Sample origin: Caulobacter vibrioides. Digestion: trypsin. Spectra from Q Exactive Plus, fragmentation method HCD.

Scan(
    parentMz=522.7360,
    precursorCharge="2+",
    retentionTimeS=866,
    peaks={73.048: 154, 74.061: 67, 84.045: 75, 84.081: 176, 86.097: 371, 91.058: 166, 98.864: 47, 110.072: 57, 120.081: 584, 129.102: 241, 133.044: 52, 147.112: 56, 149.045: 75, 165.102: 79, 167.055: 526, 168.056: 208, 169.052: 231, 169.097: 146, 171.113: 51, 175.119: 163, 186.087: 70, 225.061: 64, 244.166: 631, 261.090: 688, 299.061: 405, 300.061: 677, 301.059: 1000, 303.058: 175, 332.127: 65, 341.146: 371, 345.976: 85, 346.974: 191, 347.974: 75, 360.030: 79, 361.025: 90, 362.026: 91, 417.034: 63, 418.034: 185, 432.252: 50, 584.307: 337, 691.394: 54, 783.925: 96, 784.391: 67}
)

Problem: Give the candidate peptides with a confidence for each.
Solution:
- (ac)-AM(ox)AEPQDPK (confidence 99%)

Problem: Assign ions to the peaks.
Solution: 84.045 immonium E-H2O; 84.081 immonium K-NH3; 129.102 y1-H2O; 147.112 y1; 244.166 y2; 261.090 b2; 332.127 b3; 341.146 int. PQD; 584.307 y5; 784.391 y7

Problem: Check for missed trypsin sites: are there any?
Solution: No, none.

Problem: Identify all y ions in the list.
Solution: y1, y2, y5 and y7.

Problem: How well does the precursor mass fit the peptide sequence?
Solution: Taking 522.7370 as the calculated m/z, the error equals -1.8 ppm.

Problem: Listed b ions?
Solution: b2 and b3.